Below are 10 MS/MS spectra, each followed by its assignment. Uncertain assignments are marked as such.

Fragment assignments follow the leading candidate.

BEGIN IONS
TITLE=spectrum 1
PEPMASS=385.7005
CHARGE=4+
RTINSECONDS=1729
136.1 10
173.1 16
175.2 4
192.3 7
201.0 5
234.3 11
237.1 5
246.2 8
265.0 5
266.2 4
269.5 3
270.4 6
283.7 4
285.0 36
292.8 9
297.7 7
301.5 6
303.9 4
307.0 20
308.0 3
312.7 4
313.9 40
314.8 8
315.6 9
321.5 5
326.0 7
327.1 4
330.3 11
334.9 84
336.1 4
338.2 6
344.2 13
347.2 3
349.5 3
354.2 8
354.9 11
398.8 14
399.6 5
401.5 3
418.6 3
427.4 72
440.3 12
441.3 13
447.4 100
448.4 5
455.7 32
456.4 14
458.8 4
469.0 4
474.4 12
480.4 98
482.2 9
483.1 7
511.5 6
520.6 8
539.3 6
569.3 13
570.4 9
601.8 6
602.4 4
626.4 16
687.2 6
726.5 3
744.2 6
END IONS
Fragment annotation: y1 = 175.2 | y2 = 246.2 | y3 = 440.3 | y4 = 539.3 | y5 = 626.4 | y5²⁺ = 313.9 | y7²⁺ = 398.8 | y8²⁺ = 427.4 | y9²⁺ = 455.7 | y11²⁺ = 601.8 | y12³⁺ = 447.4 | y13³⁺ = 480.4 | b3 = 338.2 | b5²⁺ = 315.6 | b6²⁺ = 344.2 | b7 = 744.2 | a2 = 173.1 | imm Y = 136.1
Rank 1: TVHYEGGAVSVH(cam)AR (medium); or TVHYE(cam)GGAVSVHAR (very low)
Precursor neutral mass: 1538.773 Da

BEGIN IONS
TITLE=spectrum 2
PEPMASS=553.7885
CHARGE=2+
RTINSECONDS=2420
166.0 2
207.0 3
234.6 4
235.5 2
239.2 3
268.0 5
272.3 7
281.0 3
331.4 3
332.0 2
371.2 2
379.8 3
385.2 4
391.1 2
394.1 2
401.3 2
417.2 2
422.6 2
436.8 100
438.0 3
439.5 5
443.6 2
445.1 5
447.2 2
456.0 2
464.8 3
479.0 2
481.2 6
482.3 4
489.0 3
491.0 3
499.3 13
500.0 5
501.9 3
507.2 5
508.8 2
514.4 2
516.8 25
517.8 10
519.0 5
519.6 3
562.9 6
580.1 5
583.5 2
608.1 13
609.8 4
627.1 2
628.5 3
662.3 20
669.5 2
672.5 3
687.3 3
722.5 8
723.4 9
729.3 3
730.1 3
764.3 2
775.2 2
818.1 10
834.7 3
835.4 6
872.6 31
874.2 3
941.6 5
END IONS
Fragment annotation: y2 = 272.3 | y3 = 385.2 | y4 = 499.3 | y5 = 662.3 | y7 = 872.6 | y7²⁺ = 436.8 | b3 = 332.0 | b4 = 445.1 | b5 = 608.1 | b6 = 722.5 | b7 = 835.4
Rank 1: M(diox)APLYNLPR (fairly high)
Elemental formula: C49H79N13O14S | Precursor neutral mass: 1105.562 Da

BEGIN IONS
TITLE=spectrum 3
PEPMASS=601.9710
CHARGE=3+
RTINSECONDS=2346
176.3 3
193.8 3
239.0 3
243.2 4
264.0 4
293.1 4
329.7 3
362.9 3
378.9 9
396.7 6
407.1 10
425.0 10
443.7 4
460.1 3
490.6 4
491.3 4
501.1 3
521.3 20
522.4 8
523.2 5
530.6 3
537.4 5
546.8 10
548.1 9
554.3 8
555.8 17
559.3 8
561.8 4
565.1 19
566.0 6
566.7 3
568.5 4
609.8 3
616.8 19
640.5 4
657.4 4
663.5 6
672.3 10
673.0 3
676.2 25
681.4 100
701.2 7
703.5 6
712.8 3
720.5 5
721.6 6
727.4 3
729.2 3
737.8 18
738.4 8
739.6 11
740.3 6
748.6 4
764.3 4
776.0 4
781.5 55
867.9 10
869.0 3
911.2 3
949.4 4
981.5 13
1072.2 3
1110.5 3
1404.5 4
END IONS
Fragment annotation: y6 = 676.2 | y11²⁺ = 616.8 | y12²⁺ = 681.4 | y13²⁺ = 737.8 | y14²⁺ = 781.5 | y14³⁺ = 521.3 | b2 = 243.2 | b8²⁺ = 443.7 | b10²⁺ = 565.1 | y12-H2O²⁺ = 672.3 | b5-H2O = 554.3 | b9-H2O = 981.5 | b10-H2O²⁺ = 555.8 | y10²⁺ or y15³⁺ = 559.3
Rank 1: EISIEDAKLEGEE(me)EAK (low); or EISIEDAKLEGEEE(me)AK (very low); or EISIEDAKLEGE(me)EEAK (very low)
Taxon: Mus musculus | Precursor neutral mass: 1802.891 Da

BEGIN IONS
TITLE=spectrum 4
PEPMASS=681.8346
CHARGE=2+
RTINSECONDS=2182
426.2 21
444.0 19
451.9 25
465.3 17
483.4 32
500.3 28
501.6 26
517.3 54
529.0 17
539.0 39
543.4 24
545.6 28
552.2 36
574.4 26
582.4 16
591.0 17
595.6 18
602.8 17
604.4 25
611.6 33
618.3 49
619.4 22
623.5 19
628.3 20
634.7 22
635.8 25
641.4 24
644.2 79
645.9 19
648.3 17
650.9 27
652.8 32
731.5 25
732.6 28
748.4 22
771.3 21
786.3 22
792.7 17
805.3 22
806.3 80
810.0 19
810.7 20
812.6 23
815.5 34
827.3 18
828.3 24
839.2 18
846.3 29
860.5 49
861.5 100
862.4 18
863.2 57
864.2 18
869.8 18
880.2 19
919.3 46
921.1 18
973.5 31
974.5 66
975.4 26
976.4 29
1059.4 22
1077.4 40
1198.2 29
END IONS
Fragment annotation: y4 = 517.3 | y7 = 806.3 | y8 = 919.3 | y10 = 1077.4 | b8 = 846.3 | y10-H2O = 1059.4 | b4-H2O = 426.2 | b8-H2O = 828.3
Rank 1: (cam)-IDGTIDSSPC(cam)LK (very low); or ID(cam)GTIDSSPC(cam)LK (very low)
Precursor neutral mass: 1361.655 Da

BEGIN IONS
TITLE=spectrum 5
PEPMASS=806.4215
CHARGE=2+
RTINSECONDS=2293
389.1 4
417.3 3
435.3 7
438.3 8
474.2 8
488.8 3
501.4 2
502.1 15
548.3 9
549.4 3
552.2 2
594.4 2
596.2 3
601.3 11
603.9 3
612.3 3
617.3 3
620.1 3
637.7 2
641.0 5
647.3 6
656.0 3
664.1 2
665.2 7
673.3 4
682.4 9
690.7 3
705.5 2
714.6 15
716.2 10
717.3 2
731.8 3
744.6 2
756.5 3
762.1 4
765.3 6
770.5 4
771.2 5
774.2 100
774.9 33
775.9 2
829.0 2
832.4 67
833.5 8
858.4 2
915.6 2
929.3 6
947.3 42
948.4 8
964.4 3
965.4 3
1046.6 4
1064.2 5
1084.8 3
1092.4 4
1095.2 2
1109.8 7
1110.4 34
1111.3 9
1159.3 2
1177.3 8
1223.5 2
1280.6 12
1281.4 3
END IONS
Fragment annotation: y3 = 435.3 | y4 = 548.3 | y7 = 832.4 | y8 = 947.3 | y9 = 1110.4 | y10 = 1223.5 | y11 = 1280.6 | y12²⁺ = 714.6 | b4 = 389.1 | b5 = 502.1 | b6 = 665.2 | b10 = 1064.2 | b11 = 1177.3 | y4 M+1 = 549.4 | y7 M+1 = 833.5 | y8 M+1 = 948.4 | y9 M+1 = 1111.3 | y11 M+1 = 1281.4
Rank 1: ALM(ox)GLYN(deam)GQVLC(cam)KK (fairly high)
Elemental formula: C70H118N18O21S2 | Taxon: Mus musculus | Precursor neutral mass: 1610.828 Da

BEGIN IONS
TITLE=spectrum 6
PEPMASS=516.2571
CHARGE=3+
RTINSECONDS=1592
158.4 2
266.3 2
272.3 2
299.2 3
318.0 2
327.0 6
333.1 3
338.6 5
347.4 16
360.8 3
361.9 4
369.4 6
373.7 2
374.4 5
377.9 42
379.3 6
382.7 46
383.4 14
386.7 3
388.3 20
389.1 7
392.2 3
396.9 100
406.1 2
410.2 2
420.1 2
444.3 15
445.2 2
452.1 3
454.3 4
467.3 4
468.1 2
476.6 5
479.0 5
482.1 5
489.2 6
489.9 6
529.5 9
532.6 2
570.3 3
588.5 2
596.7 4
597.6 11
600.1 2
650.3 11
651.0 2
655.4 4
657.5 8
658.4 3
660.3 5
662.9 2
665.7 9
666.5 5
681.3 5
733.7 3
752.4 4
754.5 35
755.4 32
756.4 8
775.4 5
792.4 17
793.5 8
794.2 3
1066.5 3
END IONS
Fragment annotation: y2 = 272.3 | y3 = 369.4 | y4 = 529.5 | y6²⁺ = 377.9 | y10²⁺ = 597.6 | y11²⁺ = 665.7 | y11³⁺ = 444.3 | b6²⁺ = 347.4 | b7 = 792.4 | b7²⁺ = 396.9 | b7 M+1 = 793.5
Rank 1: SEHKNPVPQ(deam)C(cam)PPR (fairly high); or SEHKN(deam)PVPQC(cam)PPR (very low)
Elemental formula: C65H103N21O21S | Taxon: Mus musculus | Precursor neutral mass: 1545.749 Da

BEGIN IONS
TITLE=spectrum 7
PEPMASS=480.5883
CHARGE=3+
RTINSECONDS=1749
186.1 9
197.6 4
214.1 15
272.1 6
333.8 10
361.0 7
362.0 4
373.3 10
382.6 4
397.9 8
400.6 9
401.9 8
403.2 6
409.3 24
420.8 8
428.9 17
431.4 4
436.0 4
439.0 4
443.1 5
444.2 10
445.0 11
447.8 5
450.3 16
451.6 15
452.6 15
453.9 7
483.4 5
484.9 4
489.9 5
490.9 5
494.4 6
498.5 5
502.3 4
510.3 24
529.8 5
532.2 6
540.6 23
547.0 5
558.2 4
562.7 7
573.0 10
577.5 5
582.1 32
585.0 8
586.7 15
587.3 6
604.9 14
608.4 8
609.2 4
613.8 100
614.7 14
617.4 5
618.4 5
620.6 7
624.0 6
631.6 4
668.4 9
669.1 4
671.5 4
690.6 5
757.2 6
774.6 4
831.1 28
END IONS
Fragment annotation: y2 = 272.1 | y3 = 409.3 | y4 = 510.3 | y9²⁺ = 540.6 | y10²⁺ = 613.8 | b2 = 214.1 | y10-H2O²⁺ = 604.9 | a2 = 186.1
Rank 1: (cam)-GVM(ox)INKDVTHPR (medium)
Precursor neutral mass: 1438.743 Da

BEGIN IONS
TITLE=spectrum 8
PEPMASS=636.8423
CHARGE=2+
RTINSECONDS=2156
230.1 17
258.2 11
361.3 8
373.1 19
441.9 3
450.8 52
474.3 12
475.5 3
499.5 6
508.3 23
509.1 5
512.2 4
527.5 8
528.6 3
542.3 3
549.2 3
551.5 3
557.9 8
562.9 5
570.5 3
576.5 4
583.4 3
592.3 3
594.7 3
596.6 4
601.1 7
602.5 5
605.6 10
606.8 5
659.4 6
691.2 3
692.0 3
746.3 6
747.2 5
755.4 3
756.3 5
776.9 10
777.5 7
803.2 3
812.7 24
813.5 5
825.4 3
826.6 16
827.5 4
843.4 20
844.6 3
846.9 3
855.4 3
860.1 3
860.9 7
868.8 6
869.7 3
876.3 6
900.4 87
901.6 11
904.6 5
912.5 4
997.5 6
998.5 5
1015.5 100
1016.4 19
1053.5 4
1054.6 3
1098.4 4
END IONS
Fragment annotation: y2 = 361.3 | y3 = 474.3 | y4 = 602.5 | y5 = 659.4 | y6 = 746.3 | y7 = 843.4 | y8 = 900.4 | y8²⁺ = 450.8 | y9 = 1015.5 | y9²⁺ = 508.3 | y10²⁺ = 557.9 | b2 = 258.2 | b3 = 373.1 | b9 = 912.5 | y7-H2O = 825.4 | y9-H2O = 997.5 | a2 = 230.1 | y3 M+1 = 475.5 | y7 M+1 = 844.6 | y8 M+1 = 901.6 | y9 M+1 = 1016.4
Rank 1: (cam)-TVDGPSGKLWR (medium)
Precursor neutral mass: 1271.670 Da

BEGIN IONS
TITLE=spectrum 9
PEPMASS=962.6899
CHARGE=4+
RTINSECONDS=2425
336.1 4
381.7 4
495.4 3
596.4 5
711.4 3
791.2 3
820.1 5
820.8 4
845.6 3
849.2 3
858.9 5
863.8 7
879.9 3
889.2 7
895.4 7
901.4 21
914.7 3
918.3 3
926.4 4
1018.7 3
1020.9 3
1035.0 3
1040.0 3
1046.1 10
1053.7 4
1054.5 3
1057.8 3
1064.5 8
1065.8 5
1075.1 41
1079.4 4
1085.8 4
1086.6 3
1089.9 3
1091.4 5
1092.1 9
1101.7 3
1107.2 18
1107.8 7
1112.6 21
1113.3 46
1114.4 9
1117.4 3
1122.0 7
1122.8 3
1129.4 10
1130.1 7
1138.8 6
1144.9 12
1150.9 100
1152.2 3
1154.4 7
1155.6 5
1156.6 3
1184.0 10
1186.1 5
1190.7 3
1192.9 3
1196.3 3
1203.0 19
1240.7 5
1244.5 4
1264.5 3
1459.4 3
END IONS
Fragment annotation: none made
Rank 1: no confident match
Precursor neutral mass: 3846.730 Da

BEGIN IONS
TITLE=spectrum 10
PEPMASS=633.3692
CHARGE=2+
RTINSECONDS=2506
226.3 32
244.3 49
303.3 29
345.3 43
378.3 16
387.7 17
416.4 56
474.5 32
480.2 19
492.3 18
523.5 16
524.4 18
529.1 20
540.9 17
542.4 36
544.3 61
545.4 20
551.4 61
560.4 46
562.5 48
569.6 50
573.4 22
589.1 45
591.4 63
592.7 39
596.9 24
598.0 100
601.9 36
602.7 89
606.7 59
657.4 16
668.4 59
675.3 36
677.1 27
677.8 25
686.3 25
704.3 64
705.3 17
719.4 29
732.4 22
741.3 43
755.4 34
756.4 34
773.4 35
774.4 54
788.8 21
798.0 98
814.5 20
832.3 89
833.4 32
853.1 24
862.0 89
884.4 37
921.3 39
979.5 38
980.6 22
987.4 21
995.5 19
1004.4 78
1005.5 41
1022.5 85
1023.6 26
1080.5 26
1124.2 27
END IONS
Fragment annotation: y2 = 244.3 | y3 = 345.3 | y4 = 492.3 | y5 = 591.4 | y6 = 704.3 | y7 = 832.3 | y8 = 979.5 | y9 = 1080.5 | y9²⁺ = 540.9 | y10²⁺ = 569.6 | b6 = 675.3 | b7 = 774.4 | b7²⁺ = 387.7 | b8 = 921.3 | b9 = 1022.5 | y6-H2O = 686.3 | y7-H2O = 814.5 | b6-H2O = 657.4 | y6 M+1 = 705.3 | y7 M+1 = 833.4 | y8 M+1 = 980.6 | b9 M+1 = 1023.6
Rank 1: (cam)-AGTFKLVFTPK (medium)
Precursor neutral mass: 1264.724 Da

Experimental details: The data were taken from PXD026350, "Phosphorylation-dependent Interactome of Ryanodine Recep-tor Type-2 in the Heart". Source organism: Mus musculus. The study maps proteins that bind the cardiac ryanodine receptor RyR2 in mouse ventricles and asks how phosphorylation at serine 2814 changes these interactions. Wild-type ventricular lysates were pulled down with anti-RyR2 antibody, IgG isotype control or beads only. Parallel anti-RyR2 pull-downs were done from wild-type, S2814A (non-phosphorylatable) and S2814D (phosphomimetic) knock-in mice. Recorded for this sample: material: heart ventricle lysate. Digestion: trypsin. Acquisition details: instrument LTQ Orbitrap Discovery, fragmentation CID. Fragment m/z values are accurate only to about 0.5.